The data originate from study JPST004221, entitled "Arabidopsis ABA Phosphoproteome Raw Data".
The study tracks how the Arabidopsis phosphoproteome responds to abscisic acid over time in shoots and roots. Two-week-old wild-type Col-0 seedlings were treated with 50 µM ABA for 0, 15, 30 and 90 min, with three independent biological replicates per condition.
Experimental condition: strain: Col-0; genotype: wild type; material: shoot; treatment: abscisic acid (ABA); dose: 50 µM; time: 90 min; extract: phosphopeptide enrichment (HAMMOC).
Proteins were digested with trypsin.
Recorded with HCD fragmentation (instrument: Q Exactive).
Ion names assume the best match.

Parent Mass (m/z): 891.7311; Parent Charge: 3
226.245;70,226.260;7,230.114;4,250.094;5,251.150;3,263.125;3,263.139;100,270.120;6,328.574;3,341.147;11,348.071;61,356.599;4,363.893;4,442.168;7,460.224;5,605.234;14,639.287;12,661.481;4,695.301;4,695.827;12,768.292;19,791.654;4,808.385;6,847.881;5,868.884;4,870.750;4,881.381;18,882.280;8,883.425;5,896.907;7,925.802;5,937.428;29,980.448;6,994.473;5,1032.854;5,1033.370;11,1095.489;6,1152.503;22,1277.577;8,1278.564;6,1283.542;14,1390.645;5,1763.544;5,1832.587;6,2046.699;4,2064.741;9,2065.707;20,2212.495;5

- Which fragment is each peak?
  270.120 y2 +NH; 442.168 y4 +GD; 605.234 y5 +Y; 768.292 y6 +Y; 881.381 y7 +L; 980.448 y8 +V; 1152.503 y10 +GD; 1283.542 y11 +M; 868.884 y15^2; 251.150 b2 +IH; 695.301 b6; 808.385 b7 +I; 937.428 b8 +E; 1277.577 b11 +PDQ; 639.287 b11^2; 1390.645 b12 +L; 695.827 b12^2; 896.907 b16^2; 341.147 int. PDQ

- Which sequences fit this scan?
  IHEEEGIEPDQLMGDVLYYGDNH
Confidence in the match: very strong
Also possible: none in contention

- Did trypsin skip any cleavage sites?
  Missed cleavages: none.

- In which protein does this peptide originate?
  Thioredoxin-like protein CDSP32, chloroplastic (CDSP32, Q9SGS4), residues 162 to 184; the same sequence is also encoded elsewhere (other genes: 1).

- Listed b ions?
  b2, b6, b7, b8, b11, b12 and b16.